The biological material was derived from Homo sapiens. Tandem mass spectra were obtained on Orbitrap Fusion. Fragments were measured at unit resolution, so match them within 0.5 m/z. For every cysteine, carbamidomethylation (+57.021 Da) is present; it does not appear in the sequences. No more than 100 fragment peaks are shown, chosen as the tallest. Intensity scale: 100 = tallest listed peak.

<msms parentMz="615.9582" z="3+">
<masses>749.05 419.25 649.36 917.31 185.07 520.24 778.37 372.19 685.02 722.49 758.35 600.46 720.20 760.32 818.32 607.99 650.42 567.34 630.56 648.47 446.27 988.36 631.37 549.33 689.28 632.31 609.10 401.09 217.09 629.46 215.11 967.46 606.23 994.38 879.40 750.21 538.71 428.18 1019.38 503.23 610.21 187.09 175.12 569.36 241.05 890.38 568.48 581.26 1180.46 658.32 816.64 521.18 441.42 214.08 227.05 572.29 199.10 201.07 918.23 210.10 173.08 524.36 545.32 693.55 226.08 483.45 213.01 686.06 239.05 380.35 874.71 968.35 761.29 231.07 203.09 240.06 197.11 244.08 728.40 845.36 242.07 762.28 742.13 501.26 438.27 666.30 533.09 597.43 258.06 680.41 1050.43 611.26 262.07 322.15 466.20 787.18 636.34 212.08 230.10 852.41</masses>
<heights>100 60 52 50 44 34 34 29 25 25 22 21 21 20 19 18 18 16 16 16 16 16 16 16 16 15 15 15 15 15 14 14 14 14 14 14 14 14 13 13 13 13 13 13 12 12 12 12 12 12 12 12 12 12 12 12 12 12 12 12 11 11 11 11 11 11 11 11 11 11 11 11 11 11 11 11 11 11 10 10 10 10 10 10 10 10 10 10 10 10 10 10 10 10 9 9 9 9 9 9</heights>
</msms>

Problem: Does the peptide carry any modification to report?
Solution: Yes. Modification entry: a heavy SILAC label on R17.

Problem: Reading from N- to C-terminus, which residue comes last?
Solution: Arginine, written R.

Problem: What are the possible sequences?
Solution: AASVHTVGEDTEETPHR[+10.0083]
Reliability: very strong, 99%

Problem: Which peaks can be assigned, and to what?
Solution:
185.07: y1
212.08: b3-H2O
230.10: b3
322.15: y2
419.25: y3
438.27: a5
466.20: b5
503.23: y4-NH3
520.24: y4
521.18: y4 M+1
549.33: b6-H2O
567.34: b6
649.36: y5
650.42: y5 M+1
666.30: b7
778.37: y6
852.41: b9 or y15++
879.40: y7
967.46: b10
968.35: b10 M+1
994.38: y8
1180.46: y10

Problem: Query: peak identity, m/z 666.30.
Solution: m/z 666.30 is assigned as b7, that is, the first 7 residues (AASVHTV), charge 1+.

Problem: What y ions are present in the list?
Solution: y1, y2, y3, y4, y5, y6, y7, y8 and y10.